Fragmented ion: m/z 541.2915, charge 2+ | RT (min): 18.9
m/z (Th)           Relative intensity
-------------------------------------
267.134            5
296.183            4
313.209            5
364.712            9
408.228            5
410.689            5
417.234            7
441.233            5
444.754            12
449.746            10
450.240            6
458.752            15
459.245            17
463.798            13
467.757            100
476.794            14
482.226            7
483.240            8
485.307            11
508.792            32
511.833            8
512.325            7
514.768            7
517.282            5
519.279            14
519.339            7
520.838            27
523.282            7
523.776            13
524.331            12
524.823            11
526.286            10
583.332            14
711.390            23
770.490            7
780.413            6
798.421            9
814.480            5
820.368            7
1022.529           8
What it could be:
  RRSSIQSTF 0.99
Mods: none | Chemical formula: C45H76N16O15 | Bond coverage: 5 of 8 | Measured neutral mass: 1080.568 Da
Peak assignments: y2 at 267.13; b2-NH3 at 296.18; b2 at 313.21; b6++ at 364.71; b7++ at 408.23; b8-H2O++ at 449.75; b8-NH3++ at 450.24; b8++ at 458.75; y4 at 482.23; b5-NH3 at 583.33; b6-NH3 at 711.39; b7-NH3 at 798.42

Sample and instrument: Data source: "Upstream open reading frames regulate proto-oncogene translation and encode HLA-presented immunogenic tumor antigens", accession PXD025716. The sample analysed here came from Homo sapiens. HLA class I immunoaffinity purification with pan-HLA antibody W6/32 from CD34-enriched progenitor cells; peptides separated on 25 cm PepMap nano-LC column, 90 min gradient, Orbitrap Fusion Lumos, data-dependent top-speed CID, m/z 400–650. Recorded for this sample: material: CD34-enriched hematopoietic progenitor cells from mobilized blood; clinical group: benign (no hematological malignancy); extract: HLA class I peptides (W6/32 immunoaffinity); method: nano-LC-MS/MS, Orbitrap Fusion Lumos, CID, positive. Take into account that no protease digestion was applied to these peptides. Ions fragmented via CID.